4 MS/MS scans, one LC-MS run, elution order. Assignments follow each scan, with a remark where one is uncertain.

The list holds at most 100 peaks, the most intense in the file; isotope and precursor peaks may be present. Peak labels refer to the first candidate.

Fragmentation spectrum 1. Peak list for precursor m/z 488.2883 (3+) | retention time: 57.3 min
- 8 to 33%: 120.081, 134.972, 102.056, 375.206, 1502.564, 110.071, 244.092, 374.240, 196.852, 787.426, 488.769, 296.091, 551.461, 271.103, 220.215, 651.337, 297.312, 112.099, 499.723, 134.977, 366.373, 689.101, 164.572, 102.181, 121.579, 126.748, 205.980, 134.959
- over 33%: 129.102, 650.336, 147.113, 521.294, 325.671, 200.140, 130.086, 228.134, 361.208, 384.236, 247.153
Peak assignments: y1 +K = 147.113 | y3 +NL = 374.240 | b2 +[Carbamidomethyl]-GI = 228.134 | b3 +R = 384.236 | b4 +H = 521.294 | b5 +E = 650.336 | b5++ = 325.671 | b6++ +V = 375.206 | y1-H2O = 129.102 | y1-NH3 = 130.086 | a2 = 200.140 | E immonium = 102.056 | H immonium = 110.071 | b5 M+1 = 651.337
Assignment: [Carbamidomethyl]-GIRHEVININLK
P(correct): 70%

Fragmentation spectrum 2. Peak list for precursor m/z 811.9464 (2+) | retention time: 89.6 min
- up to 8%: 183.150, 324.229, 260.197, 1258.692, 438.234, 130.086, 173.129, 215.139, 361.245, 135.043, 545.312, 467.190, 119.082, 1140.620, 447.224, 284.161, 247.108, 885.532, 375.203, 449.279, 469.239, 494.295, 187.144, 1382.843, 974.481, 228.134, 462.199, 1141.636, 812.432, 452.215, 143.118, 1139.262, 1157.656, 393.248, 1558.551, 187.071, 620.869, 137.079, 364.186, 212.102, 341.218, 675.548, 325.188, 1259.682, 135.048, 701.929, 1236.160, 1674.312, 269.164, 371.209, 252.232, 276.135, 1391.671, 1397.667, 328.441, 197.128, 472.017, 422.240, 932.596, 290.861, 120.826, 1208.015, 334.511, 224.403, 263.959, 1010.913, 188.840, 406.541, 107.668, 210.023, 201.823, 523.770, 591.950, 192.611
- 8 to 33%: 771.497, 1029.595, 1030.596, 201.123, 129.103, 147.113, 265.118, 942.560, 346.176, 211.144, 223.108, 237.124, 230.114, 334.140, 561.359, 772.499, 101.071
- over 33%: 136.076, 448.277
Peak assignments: y1 +K = 147.113 | y2 +I = 260.197 | y3 +T = 361.245 | y4 +S = 448.277 | y5 +I = 561.359 | y7 +PL = 771.497 | y8 +N = 885.532 | y9 +G = 942.560 | y10 +S = 1029.595 | y11 +Q = 1157.656 | y12 +T = 1258.692 | b2 +LS = 201.123 | b3 +Y = 364.186 | y1-H2O = 129.103 | y1-NH3 = 130.086 | y11-NH3 = 1140.620 | b3-H2O = 346.176 | b4-H2O = 447.224 | a2 = 173.129 | internal PL-CO = 183.150 | internal TI-CO = 187.144 | internal TI-H2O = 197.128 | internal PL = 211.144 | internal NP = 212.102 | internal TI = 215.139 | internal TQ = 230.114 | internal YT-CO = 237.124 | internal YT-H2O = 247.108 | internal YT = 265.118 | internal PLI = 324.229 | internal NPL = 325.188 | Q immonium = 101.071 | Y immonium = 136.076 | Y immonium M+1 = 137.079 | y4 M+1 = 449.279 | y7 M+1 = 772.499 | y10 M+1 = 1030.596
Assignment: LSYTQSGNPLISTIK picked at isotope +1
P(correct): 99%
Mods: none

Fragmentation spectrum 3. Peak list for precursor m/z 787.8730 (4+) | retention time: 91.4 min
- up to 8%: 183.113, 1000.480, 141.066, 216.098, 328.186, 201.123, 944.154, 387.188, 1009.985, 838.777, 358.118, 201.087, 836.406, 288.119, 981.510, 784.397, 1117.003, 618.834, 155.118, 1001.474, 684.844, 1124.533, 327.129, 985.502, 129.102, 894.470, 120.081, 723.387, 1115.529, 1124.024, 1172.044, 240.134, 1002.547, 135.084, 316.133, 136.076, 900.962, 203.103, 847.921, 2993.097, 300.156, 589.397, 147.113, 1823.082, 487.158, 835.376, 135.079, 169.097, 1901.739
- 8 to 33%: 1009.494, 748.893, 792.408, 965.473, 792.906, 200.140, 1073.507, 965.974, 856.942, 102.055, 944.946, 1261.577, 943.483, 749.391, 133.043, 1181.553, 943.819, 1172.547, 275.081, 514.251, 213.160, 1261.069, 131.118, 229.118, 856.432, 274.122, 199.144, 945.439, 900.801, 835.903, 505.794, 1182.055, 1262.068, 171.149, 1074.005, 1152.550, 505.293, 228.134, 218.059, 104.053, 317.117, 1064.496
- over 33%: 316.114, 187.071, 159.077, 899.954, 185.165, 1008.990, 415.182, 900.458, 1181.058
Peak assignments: y1 +K = 147.113 | y10++ = 618.834 | y12++ +PY = 748.893 | y13++ +S = 792.408 | y14++ +Q = 856.432 | y15++ +S = 899.954 | y16++ +M = 965.473 | y17++ +S = 1008.990 | y18++ +E = 1073.507 | y20++ +GT = 1152.550 | y21++ +G = 1181.058 | y22++ +C[Carbamidomethyl] = 1261.069 | b2 +DA = 187.071 | b3 +E = 316.114 | b4 +V = 415.182 | b5 +V = 514.251 | y1-H2O = 129.102 | y14-NH3++ = 847.921 | y17-NH3++ = 1000.480 | y19-NH3++ = 1115.529 | y21-H2O++ = 1172.044 | y21-NH3++ = 1172.547 | a2 = 159.077 | a3 = 288.119 | a4 = 387.188 | internal VV-CO = 171.149 | internal VL-CO = 185.165 | internal VV = 199.144 | internal AE = 201.087 | internal EV-CO = 201.123 | internal VL = 213.160 | internal SQ = 216.098 | internal C[Carbamidomethyl]G = 218.059 | internal EV = 229.118 | internal LC[Carbamidomethyl] = 274.122 | internal C[Carbamidomethyl]GG = 275.081 | internal AEV = 300.156 | internal EVV = 328.186 | E immonium = 102.055 | M immonium = 104.053 | F immonium = 120.081 | C(cam) immonium = 133.043 | Y immonium = 136.076 | b3 M+1 = 317.117 | y12++ M+1 = 749.391 | y13++ M+1 = 792.906 | y15++ M+1 = 900.458 | y15++ M+2 = 900.962 | y16++ M+1 = 965.974 | y17++ M+1 = 1009.494 | y18++ M+1 = 1074.005 | y21++ M+1 = 1181.553 | y21++ M+2 = 1182.055 | y22++ M+1 = 1261.577 | y22++ M+2 = 1262.068
Assignment: DAEVVLC[Carbamidomethyl]GGTESMSQSPYC[Carbamidomethyl]VRNVRFGTK picked at isotope +1
P(correct): 99%
Mods: carbamidomethylation on C7 and carbamidomethylation on C19

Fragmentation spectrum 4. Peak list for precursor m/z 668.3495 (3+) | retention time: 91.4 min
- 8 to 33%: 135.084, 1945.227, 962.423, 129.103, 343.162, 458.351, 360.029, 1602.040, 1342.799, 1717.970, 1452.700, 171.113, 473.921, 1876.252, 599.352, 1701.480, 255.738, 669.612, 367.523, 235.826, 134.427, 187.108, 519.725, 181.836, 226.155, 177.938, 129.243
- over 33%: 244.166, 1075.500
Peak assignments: y2 +PK = 244.166 | y6 = 599.352 | b2 +IG = 171.113 | b10 = 1075.500 | y1-H2O = 129.103 | y2-H2O = 226.155 | internal DLN = 343.162
Assignment: IGAC[Carbamidomethyl]RISMADVDLNVAAPK picked at isotope +2
P(correct): 60%

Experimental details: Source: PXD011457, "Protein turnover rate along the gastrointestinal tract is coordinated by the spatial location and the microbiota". The sample material stems from Mus musculus. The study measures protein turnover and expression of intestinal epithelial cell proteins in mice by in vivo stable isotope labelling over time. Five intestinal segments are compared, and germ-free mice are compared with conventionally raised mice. Cleaved with trypsin. Fragmented by HCD.